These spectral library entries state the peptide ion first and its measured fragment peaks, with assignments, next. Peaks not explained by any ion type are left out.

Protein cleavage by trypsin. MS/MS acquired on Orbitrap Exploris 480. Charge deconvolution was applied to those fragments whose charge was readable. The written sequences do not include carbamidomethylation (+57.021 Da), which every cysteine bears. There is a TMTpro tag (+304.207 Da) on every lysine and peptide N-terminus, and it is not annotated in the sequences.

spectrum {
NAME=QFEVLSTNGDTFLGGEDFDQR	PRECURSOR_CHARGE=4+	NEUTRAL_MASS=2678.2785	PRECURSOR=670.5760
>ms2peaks
115.0500: 4 "internal GG" | 120.0805: 95 "immonium F" | 158.0919: 2 "y1-NH3" | 159.0762: 3 "internal GE-CO" | 171.0759: 2 "internal ST-H2O" |
171.1126: 3 "internal LG" | 172.0712: 4 "internal NG" | 175.1186: 31 "y1" | 187.0711: 2 "internal GE" | 189.0870: 2 "internal ST" |
216.0976: 3 "internal TN" | 217.0812: 2 "internal DT" | 244.0919: 4 "internal DQ" | 245.0764: 2 "internal ED" | 249.1227: 3 "internal TF" |
274.1027: 4 "internal GDT" | 277.1180: 6 "internal FE" | 286.1504: 7 "y2-NH3" | 287.0979: 3 "internal NGD" | 303.1769: 73 "y2" |
305.2139: 5 "whole tag" | 359.1180: 2 "internal GGED" | 375.2000: 4 "internal FLGG" | 388.1446: 4 "internal TNGD" | 405.2786: 5 "a1" |
418.2032: 7 "y3" | 419.2273: 3 "internal TFLG" | 433.2722: 35 "b1" | 552.3440: 2 "a2" | 565.2719: 25 "y4" |
580.3404: 28 "b2" | 680.2985: 19 "y5" | 681.3911: 6 "a3" | 709.3823: 100 "b3" | 780.4553: 6 "a4" |
791.3299: 3 "y6-H2O" | 808.4509: 89 "b4" | 809.3378: 4 "y6" | 866.3605: 27 "y7" | 905.3732: 3 "y8-H2O" |
906.3573: 2 "y8-NH3" | 921.5333: 39 "b5" | 923.3860: 90 "y8" | 990.5516: 4 "b6-H2O" | 1008.5664: 6 "b6" |
1036.4659: 22 "y9" | 1183.5345: 11 "y10" | 1284.5876: 2 "y11"
}
ID confidence: 99%